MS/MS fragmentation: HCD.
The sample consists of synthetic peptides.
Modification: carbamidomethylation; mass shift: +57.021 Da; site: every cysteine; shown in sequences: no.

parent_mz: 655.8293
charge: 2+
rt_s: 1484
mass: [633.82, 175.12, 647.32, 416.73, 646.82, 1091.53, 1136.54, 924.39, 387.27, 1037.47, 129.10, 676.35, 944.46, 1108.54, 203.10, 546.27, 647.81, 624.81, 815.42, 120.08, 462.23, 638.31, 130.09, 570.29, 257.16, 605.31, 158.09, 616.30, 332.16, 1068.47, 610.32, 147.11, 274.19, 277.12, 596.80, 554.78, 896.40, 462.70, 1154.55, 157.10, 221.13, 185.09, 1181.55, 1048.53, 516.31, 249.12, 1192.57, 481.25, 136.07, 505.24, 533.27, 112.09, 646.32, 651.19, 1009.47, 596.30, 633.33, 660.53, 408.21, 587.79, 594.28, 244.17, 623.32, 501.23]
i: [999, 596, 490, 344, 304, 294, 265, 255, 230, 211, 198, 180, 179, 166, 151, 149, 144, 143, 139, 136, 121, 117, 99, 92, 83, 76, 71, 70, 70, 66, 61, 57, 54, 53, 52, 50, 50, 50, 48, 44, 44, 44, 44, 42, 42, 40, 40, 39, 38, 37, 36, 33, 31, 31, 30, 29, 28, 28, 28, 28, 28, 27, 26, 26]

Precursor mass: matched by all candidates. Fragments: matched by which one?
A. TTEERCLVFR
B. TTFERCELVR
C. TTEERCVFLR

TTFERCELVR, option B. b and y ion matches: 6 for A, 15 for B and 6 for C.

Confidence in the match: very strong
Peaks accounted for: {"112.09": "R-NH3 immonium", "120.08": "F immonium", "158.09": "y(1)-NH3", "175.12": "y(1)", "185.09": "b(2)-H2O", "203.10": "b(2)", "221.13": "int TF-CO", "249.12": "int TF", "257.16": "y(2)-NH3", "274.19": "y(2)", "277.12": "int FE", "332.16": "b(3)-H2O", "387.27": "y(3)", "408.21": "y(6)-NH3++", "416.73": "y(6)++", "462.70": "b(7)++", "481.25": "y(7)++", "516.31": "y(4)", "546.27": "y(8)-NH3++", "554.78": "y(8)++", "596.30": "y(9)-H2O++", "596.80": "y(9)-NH3++", "605.31": "y(9)++", "646.82": "precursor-H2O++", "647.32": "precursor-NH3++", "676.35": "y(5)", "815.42": "y(6)-NH3", "896.40": "a(7)", "924.39": "b(7)", "944.46": "y(7)-NH3", "1037.47": "b(8)", "1091.53": "y(8)-NH3", "1108.54": "y(8)", "1136.54": "b(9)", "1192.57": "y(9)-NH3"}